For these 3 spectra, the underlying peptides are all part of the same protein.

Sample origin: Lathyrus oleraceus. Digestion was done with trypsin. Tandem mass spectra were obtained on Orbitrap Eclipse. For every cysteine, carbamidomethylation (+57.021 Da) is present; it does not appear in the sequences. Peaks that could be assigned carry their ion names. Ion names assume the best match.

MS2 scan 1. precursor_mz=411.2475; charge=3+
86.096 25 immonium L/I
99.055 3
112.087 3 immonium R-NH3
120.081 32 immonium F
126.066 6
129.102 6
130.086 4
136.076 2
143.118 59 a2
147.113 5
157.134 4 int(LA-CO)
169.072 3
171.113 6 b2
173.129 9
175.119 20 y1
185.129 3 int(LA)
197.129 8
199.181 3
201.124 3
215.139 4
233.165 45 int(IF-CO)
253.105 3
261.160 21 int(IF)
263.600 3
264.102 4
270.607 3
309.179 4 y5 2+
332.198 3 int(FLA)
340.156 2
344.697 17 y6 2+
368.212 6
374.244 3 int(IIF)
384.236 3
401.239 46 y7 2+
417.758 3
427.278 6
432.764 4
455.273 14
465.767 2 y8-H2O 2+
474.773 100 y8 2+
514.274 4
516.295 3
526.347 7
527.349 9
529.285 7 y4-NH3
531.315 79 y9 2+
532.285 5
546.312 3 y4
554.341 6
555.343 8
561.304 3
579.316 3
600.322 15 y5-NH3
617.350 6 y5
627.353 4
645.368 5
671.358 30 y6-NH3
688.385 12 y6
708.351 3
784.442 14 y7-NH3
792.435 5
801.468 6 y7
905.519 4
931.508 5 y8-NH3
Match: GIIFLAATNRR (99%)

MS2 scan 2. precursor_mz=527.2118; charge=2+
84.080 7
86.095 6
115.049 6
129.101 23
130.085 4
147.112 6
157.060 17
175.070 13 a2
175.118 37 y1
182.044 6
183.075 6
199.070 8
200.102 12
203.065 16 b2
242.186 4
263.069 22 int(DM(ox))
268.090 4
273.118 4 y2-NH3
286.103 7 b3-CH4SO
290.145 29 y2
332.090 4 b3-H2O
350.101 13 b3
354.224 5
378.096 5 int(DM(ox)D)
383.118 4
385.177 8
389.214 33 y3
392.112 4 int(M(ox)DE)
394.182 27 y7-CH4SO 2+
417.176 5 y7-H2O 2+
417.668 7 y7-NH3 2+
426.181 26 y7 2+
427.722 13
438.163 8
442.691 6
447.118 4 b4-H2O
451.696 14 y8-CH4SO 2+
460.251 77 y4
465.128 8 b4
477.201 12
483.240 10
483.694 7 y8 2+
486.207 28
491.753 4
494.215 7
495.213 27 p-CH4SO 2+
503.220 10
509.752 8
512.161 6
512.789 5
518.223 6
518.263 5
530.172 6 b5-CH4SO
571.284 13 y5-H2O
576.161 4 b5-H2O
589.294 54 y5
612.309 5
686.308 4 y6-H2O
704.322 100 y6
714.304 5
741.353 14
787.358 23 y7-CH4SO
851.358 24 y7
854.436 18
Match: SDM(ox)DEAVDR (99%)

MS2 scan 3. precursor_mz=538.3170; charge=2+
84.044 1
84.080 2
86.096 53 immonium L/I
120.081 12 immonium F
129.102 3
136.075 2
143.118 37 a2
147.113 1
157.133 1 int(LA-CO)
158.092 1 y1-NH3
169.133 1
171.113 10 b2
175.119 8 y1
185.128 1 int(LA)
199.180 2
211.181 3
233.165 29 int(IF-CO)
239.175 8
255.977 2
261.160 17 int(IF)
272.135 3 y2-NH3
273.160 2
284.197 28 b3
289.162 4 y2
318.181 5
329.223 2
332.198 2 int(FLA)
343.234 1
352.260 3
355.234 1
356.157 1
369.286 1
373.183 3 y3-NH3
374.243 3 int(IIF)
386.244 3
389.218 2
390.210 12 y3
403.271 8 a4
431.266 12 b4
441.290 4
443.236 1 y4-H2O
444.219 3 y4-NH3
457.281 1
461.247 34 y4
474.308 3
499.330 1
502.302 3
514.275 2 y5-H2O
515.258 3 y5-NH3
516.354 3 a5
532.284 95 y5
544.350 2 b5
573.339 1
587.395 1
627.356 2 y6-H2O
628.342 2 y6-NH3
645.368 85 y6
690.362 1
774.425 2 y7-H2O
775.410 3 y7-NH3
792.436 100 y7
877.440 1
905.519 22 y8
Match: GIIFLAATNR (99%)

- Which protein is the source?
  Inactive ATP-dependent zinc metalloprotease FTSHI 1 (KIW84_070709, A0A9D4VH19, Pisum sativum).

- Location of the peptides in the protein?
  GIIFLAATNR (552-561), GIIFLAATNRR (552-562), SDMDEAVDR (645-653).

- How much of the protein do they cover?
  Sequence coverage is 2% (20 of 912 residues).